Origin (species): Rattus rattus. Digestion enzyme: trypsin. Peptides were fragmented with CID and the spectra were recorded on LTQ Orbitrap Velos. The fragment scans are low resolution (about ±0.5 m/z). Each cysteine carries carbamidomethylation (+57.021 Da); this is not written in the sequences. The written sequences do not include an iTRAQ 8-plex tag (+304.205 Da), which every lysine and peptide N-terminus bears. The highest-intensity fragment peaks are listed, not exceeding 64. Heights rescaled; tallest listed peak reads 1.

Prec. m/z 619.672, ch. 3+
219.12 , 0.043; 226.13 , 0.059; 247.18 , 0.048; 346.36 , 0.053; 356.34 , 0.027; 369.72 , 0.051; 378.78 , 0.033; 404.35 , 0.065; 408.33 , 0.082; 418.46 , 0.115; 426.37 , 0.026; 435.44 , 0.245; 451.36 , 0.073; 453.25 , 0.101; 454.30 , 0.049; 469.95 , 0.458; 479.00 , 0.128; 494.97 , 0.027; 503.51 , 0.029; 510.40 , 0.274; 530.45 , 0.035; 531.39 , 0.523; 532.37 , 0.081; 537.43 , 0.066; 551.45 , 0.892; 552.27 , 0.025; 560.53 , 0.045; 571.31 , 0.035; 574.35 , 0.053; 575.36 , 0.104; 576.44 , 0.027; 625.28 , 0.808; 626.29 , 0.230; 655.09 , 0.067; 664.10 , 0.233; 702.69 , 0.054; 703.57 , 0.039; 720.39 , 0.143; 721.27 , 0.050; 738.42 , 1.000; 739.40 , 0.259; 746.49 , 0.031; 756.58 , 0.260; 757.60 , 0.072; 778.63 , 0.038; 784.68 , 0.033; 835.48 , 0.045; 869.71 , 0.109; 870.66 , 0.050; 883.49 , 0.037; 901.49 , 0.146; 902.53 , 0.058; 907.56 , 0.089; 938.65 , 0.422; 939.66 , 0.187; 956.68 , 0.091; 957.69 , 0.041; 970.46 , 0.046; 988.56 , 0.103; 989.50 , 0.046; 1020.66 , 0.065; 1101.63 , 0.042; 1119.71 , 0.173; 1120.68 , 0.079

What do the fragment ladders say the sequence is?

Neutral precursor mass: 1855.994 Da, from m/z 619.672 at charge 3+.

We read the y series from the C-terminus, starting from water plus a proton (19.018):
y 453.25: +434.23 = an open gap
y 510.40: +57.15 = G
y 625.28: +114.88 = D
y 738.42: +113.14 = L/I
y 901.49: +163.07 = Y
y 988.56: +87.07 = S
y 1101.63: +113.07 = L/I
Gap between the last y ion and the whole peptide (MH+): 755.37 = an open gap

With a proton (1.007) as the starting point, the b ladder from the N-terminus reads:
b1 418.46: +417.45 = L/I with the terminal +304.21
b2 531.39: +112.93 = L/I
b4 756.58: +225.19 = possibly P + Q
b5 869.71: +113.13 = L/I
b6 956.68: +86.97 = S
b7 1119.71: +163.03 = Y

Result: LL[gap 225.19]LSYLDG[gap 434.23], incomplete where a mass is shown. Mass does not tell L from I, so L stands for either.

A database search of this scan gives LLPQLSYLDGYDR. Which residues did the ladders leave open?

The gap of 225.19 is PQ, calculated 225.111.
The gap of 434.23 is YDR, calculated 434.191.
Calculated mass 1855.999 Da; observed 1855.994 Da.

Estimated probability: 0.99
Marked peaks: 369.72 [y6^2], 418.46 [b1], 451.36 [y7^2], 453.25 [y3], 469.95 [b6-H2O^2], 479.00 [b6^2], 494.97 [y8^2], 503.51 [a2], 510.40 [y4], 531.39 [b2], 532.37 [b2 13C], 551.45 [y9^2], 560.53 [b7^2], 625.28 [y5], 626.29 [y5 13C], 664.10 [y11^2], 720.39 [y12^2 or y6-H2O], 738.42 [y6], 739.40 [y6 13C], 756.58 [b4], 757.60 [b4 13C], 784.68 [b11^2], 869.71 [b5], 870.66 [b5 13C], 883.49 [y7-H2O], 901.49 [y7], 902.53 [y7 13C], 938.65 [b6-H2O], 939.66 [b6-H2O 13C], 956.68 [b6], 957.69 [b6 13C], 970.46 [y8-H2O], 988.56 [y8], 989.50 [y8 13C], 1101.63 [y9], 1119.71 [b7], 1120.68 [b7 13C]